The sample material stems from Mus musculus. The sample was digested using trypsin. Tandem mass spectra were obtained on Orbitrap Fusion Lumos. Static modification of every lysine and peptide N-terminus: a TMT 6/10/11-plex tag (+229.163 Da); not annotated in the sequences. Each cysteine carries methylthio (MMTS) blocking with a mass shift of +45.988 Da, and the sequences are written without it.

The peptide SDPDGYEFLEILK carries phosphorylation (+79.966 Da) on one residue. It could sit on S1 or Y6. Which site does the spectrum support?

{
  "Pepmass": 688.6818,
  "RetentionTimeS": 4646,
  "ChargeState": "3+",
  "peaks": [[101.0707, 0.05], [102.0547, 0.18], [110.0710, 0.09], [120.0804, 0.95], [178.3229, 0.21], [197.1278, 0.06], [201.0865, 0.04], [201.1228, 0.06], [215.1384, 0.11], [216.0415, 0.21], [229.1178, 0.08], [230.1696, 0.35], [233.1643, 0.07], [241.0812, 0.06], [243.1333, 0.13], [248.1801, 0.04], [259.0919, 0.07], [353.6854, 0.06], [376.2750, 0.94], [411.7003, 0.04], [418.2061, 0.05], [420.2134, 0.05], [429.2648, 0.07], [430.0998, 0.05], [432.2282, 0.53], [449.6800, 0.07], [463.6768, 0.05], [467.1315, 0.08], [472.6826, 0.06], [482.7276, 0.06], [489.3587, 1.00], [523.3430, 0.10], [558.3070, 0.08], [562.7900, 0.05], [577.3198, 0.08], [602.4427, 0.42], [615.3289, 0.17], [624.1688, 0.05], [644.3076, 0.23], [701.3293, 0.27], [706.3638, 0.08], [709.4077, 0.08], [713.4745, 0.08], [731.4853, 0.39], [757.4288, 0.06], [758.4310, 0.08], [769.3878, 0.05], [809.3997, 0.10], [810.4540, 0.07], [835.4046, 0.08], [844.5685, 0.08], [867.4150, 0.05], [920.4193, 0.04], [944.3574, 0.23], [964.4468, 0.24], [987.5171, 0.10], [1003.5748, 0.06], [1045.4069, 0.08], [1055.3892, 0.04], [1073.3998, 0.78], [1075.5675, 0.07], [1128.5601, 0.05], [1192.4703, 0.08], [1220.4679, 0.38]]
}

SDPDGY(ph)EFLEILK, with Y6 as the site. A modification at Y6 accounts for b(2) at 432.2282, b(4) at 644.3076 and b(5) at 701.3293, whereas one at S1 does not.

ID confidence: 99%
Peaks accounted for: [(489.3587, "y(2)"), (120.0804, "immonium F"), (376.2750, "y(1)"), (1073.3998, "b(7)"), (432.2282, "b(2)"), (602.4427, "y(3)"), (731.4853, "y(4)"), (1220.4679, "b(8)"), (230.1696, "cleaved tag"), (701.3293, "b(5)"), (644.3076, "b(4)"), (944.3574, "b(6)"), (216.0415, "immonium Y(ph)"), (102.0547, "immonium E"), (243.1333, "internal LE"), (215.1384, "internal LE-CO"), (844.5685, "y(5)"), (1192.4703, "a(8)"), (1045.4069, "a(7)"), (713.4745, "y(4)-H2O"), (430.0998, "internal GY(ph)E"), (1055.3892, "b(7)-H2O")]